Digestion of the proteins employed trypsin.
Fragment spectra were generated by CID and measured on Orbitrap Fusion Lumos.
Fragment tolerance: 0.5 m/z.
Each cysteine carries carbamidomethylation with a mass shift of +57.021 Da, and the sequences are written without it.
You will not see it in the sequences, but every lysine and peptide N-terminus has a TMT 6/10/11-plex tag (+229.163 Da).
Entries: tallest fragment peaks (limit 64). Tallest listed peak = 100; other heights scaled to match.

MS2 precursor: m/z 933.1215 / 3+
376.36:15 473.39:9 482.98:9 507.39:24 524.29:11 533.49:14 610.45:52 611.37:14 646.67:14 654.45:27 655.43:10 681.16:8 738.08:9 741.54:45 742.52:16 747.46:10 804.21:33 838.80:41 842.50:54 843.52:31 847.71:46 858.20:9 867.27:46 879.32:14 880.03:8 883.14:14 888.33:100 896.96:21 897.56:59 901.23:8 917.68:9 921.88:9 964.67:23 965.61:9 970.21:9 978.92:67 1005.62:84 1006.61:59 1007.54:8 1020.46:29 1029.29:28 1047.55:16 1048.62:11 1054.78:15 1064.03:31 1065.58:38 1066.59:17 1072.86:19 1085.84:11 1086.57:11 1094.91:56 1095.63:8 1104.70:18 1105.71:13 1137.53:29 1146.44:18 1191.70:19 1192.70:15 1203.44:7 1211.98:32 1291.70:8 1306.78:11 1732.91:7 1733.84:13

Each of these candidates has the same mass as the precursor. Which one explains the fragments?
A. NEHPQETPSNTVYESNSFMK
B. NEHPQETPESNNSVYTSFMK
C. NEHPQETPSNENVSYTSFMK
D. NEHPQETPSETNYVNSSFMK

B
Matched b and y ion counts: 18 for A, 28 for B, 24 for C and 19 for D.

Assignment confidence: firm
Annotated peaks: y(1) = 376.36; y(2) = 507.39; y(3) = 654.45; y(4) = 741.54; y(5) = 842.50; y(6) = 1005.62; y(7) = 1104.70; y(8) = 1191.70; y(13) = 1732.91; y(13)++ = 867.27; y(14)++ = 917.68; y(17)++ = 1094.91; b(2) = 473.39; b(3) = 610.45; b(6) = 964.67; b(6)++ = 482.98; b(7) = 1065.58; b(7)++ = 533.49; b(9) = 1291.70; b(9)++ = 646.67; b(12)++ = 804.21; b(13)++ = 847.71; b(14)++ = 896.96; b(15)++ = 978.92; b(16)++ = 1029.29; b(17)++ = 1072.86; b(18)++ = 1146.44; b(19)++ = 1211.98; y(13)-H2O++ = 858.20; y(17)-H2O++ = 1085.84; b(7)-H2O = 1047.55; b(11)-H2O++ = 738.08; b(19)-NH3++ = 1203.44; b(3) isotope = 611.37; y(3) isotope = 655.43; y(4) isotope = 742.52; y(5) isotope = 843.52; b(6) isotope = 965.61; y(6) isotope = 1006.61; b(7)-H2O isotope = 1048.62; b(7) isotope = 1066.59; y(7) isotope = 1105.71; y(8) isotope = 1192.70